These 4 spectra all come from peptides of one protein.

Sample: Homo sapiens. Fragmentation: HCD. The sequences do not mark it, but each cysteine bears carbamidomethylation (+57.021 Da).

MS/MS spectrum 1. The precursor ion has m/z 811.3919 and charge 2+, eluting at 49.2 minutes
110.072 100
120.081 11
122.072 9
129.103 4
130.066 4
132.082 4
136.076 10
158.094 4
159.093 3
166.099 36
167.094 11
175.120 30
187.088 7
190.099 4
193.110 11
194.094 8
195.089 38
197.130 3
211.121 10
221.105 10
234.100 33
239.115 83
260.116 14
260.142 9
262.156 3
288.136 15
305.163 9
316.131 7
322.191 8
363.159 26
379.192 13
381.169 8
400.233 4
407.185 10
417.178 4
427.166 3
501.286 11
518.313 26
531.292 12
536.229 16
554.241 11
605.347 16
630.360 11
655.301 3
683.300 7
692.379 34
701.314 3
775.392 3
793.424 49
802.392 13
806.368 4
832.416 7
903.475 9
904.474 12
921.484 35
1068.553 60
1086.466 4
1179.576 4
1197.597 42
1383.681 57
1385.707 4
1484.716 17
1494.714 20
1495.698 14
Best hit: HTWEFQTSSPVFR (confidence 99%)
Peak identities: 110.072 -> imm. H | 239.115 -> b2 | 1068.553 -> y9 | 1383.681 -> y11 | 793.424 -> y7 | 1197.597 -> y10 | 921.484 -> y8 | 692.379 -> y6 | 175.120 -> y1 | 518.313 -> y4 | 1484.716 -> y12 | 536.229 -> b4-H2O | 605.347 -> y5 | 288.136 -> internal-TW | 802.392 -> precursor-H2O²⁺ | 120.081 -> imm. F | 554.241 -> b4 | 501.286 -> y4-NH3 | 407.185 -> b3-H2O | 211.121 -> a2 | 221.105 -> b2-H2O | 903.475 -> y8-H2O | 305.163 -> y2-NH3 | 260.142 -> internal-TW-CO | 322.191 -> y2 | 683.300 -> b5-H2O | 316.131 -> internal-WE | 1179.576 -> y10-H2O | 1086.466 -> b9-H2O | 417.178 -> internal-TWE | 158.094 -> y1-NH3 | 701.314 -> b5 | 159.093 -> imm. W | 197.130 -> internal-PV

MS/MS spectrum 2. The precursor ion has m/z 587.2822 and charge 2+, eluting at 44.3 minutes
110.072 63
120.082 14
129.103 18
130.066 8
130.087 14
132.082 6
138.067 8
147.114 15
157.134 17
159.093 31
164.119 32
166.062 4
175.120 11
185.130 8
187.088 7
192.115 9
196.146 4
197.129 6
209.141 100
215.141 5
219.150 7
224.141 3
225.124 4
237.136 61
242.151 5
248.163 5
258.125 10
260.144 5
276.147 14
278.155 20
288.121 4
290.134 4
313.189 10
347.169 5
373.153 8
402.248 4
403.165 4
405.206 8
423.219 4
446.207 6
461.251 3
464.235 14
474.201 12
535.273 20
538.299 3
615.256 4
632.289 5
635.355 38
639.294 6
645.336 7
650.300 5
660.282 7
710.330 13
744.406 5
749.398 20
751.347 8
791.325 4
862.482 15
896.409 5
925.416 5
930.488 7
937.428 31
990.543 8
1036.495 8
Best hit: HVWTDAWMK (confidence 99%)
Peak identities: 209.141 -> a2 | 110.072 -> imm. H | 237.136 -> b2 | 937.428 -> y7 | 159.093 -> imm. W | 535.273 -> y4 | 278.155 -> y2 | 129.103 -> y1-H2O | 147.114 -> y1 | 464.235 -> y3 | 130.087 -> y1-NH3 | 710.330 -> b6 | 474.201 -> internal-WTDA | 258.125 -> internal-AW | 751.347 -> y6 | 1036.495 -> y8 | 373.153 -> internal-DAW | 405.206 -> b3-H2O | 639.294 -> b5 | 650.300 -> y5 | 632.289 -> y5-H2O | 896.409 -> b7 | 260.144 -> y2-H2O | 403.165 -> internal-WTD | 423.219 -> b3 | 288.121 -> internal-TDA

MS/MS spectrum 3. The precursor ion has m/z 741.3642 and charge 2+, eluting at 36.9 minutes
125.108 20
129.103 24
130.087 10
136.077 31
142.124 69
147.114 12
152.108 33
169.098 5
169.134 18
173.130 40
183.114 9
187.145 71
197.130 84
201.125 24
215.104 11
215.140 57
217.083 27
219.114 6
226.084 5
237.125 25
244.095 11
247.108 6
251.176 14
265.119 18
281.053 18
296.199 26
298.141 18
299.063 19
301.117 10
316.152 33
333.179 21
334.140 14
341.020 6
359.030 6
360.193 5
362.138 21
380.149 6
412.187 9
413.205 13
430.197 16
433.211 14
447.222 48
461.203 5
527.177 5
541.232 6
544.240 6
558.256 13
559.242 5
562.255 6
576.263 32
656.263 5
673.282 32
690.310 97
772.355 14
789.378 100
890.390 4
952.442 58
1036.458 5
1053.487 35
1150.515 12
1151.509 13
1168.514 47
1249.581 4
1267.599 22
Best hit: LTVDTYVNENGEK (confidence 99%)
Peak identities: 789.378 -> y7 | 690.310 -> y6 | 197.130 -> b2-H2O | 187.145 -> a2 | 952.442 -> y8 | 215.140 -> b2 | 447.222 -> y4 | 1168.514 -> y10 | 173.130 -> internal-TV-CO | 1053.487 -> y9 | 316.152 -> y3-NH3 | 673.282 -> y6-NH3 | 576.263 -> y5 | 136.077 -> imm. Y | 217.083 -> internal-DT | 296.199 -> b3-H2O | 237.125 -> internal-TY-CO | 201.125 -> internal-TV | 129.103 -> y1-H2O | 362.138 -> internal-DTY-H2O | 333.179 -> y3 | 265.119 -> internal-TY | 430.197 -> y4-NH3 | 772.355 -> y7-NH3 | 1151.509 -> y10-H2O M+1 | 558.256 -> y5-H2O | 147.114 -> y1 | 1150.515 -> y10-H2O | 215.104 -> internal-VD | 244.095 -> internal-NE | 130.087 -> y1-NH3 | 301.117 -> internal-ENG | 183.114 -> internal-TV-H2O | 380.149 -> internal-DTY | 247.108 -> internal-TY-H2O | 559.242 -> y5-NH3 | 226.084 -> internal-NE-H2O | 1036.458 -> y9-NH3 | 1249.581 -> y11-H2O

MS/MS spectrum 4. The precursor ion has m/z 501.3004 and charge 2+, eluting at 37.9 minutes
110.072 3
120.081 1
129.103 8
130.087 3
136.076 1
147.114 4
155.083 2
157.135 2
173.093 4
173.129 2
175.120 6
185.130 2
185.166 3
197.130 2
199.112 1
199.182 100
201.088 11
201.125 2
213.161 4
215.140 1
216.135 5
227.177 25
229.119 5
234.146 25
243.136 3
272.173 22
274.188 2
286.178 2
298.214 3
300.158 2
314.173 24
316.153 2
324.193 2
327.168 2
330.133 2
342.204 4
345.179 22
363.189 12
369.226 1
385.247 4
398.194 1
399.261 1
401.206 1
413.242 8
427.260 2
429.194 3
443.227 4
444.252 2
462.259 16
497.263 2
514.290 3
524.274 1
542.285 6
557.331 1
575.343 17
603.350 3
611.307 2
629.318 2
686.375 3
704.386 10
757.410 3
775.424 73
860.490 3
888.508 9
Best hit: IIAEIVESK (confidence 99%)
Peak identities: 199.182 -> a2 | 775.424 -> y7 | 227.177 -> b2 | 234.146 -> y2 | 314.173 -> internal-IAE | 345.179 -> y3-H2O | 575.343 -> y5 | 462.259 -> y4 | 363.189 -> y3 | 201.088 -> internal-AE | 704.386 -> y6 | 888.508 -> y8 | 413.242 -> internal-AEIV | 129.103 -> y1-H2O | 216.135 -> y2-H2O | 229.119 -> internal-VE | 342.204 -> internal-EIV | 213.161 -> internal-IV | 173.093 -> internal-AE-CO | 147.114 -> y1 | 686.375 -> y6-H2O | 757.410 -> y7-H2O | 185.166 -> internal-IV-CO | 130.087 -> y1-NH3 | 243.136 -> internal-EI | 298.214 -> b3 | 427.260 -> b4 | 324.193 -> internal-EIV-H2O | 316.153 -> internal-VES | 185.130 -> internal-IA | 157.135 -> internal-IA-CO | 201.125 -> internal-VE-CO | 444.252 -> y4-H2O | 215.140 -> internal-EI-CO | 399.261 -> a4 | 557.331 -> y5-H2O

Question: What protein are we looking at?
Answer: Protein-glutamine gamma-glutamyltransferase 4 (TGM4, P49221).

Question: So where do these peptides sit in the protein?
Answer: HTWEFQTSSPVFR (25-37), LTVDTYVNENGEK (302-314), HVWTDAWMK (327-335), IIAEIVESK (565-573).

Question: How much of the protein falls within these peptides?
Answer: 6% of the protein: 44 of 684 residues.